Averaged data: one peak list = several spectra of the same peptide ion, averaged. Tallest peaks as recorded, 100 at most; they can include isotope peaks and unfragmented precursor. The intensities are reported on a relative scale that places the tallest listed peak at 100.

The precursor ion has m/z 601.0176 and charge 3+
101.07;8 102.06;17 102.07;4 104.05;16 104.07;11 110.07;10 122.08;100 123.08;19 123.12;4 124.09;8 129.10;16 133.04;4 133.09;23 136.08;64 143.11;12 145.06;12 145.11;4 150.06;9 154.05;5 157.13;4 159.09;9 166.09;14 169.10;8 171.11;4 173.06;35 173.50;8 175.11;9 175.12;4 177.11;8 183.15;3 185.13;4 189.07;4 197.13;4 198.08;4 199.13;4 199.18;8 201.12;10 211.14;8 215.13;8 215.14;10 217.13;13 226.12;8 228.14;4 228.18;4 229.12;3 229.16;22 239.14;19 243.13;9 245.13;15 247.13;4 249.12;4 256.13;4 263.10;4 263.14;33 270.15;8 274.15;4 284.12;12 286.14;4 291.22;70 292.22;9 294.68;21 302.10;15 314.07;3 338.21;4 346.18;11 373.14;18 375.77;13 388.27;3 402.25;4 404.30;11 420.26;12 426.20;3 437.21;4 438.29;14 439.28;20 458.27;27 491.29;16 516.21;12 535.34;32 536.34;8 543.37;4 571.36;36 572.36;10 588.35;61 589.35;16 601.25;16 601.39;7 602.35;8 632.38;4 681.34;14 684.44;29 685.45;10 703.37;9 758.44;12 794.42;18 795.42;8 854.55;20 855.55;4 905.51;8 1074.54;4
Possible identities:
  (itraq4)-ELAILLGMLDPAEK(itraq4) - 0.99
Modifications: an iTRAQ 4-plex tag on the N-terminus and an iTRAQ 4-plex tag on K14
Formula: C76[13C]6H141N17[15N]2O23S
Calculated mass: 1800.0310 Da
Bonds covered: 10 of 13
Labelled peaks: 102.06 is Imm-E, 104.05 is Imm-M, 145.11 is cleaved tag, 274.15 is b(1), 284.12 is int. DPA, 291.22 is y(1), 292.22 is y(1) isotope, 294.68 is y(4)++, 402.25 is y(2)-H2O, 420.26 is y(2), 458.27 is b(3), 491.29 is y(3), 543.37 is a(4), 571.36 is b(4), 572.36 is b(4) isotope, 588.35 is y(4), 589.35 is y(4) isotope, 684.44 is b(5), 685.45 is b(5) isotope, 703.37 is y(5), 854.55 is b(7), 855.55 is b(7) isotope

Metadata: The biological source of the sample is Plasmodium falciparum. Fragmentation was done with HCD.